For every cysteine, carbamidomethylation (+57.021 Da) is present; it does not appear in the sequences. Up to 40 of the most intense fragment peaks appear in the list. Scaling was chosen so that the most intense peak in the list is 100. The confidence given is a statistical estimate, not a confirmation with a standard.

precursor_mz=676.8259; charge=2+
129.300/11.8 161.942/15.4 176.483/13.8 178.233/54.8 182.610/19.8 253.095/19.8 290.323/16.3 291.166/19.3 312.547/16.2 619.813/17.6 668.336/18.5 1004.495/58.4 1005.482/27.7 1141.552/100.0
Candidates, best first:
  NPHDVVTSPDGSK	probable
Formula: C56H89N17O22
Calculated mass: 1351.6368 Da
Intensity explained: 53%
Bond coverage: 4 of 12
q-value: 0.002
Species: Trichoplusia ni
Observed mass: 1351.637 Da
Stretches of unproven order: D4-D10, G11-K13
Matched peaks: 253.095 = int HD | 291.166 = y3 | 619.813 = y12²⁺ | 1004.495 = y10 | 1141.552 = y11

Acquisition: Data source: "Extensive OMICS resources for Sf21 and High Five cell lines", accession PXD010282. Species in the dataset: Spodoptera frugiperda and Trichoplusia ni. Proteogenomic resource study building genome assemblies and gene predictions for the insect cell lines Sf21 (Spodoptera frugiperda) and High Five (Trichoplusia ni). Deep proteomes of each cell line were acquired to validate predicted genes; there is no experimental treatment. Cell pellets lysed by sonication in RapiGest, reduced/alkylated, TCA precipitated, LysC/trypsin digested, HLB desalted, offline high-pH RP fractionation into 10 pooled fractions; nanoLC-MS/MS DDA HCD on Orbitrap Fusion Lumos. Experimental condition: strain: High Five; material: cells; extract: tryptic peptides, high pH reversed-phase prefractionated; method: MaxQuant Andromeda peak list, HCD FTMS. Cleavage enzyme: trypsin. Fragments with a clear isotope pattern were recalculated as singly charged ions.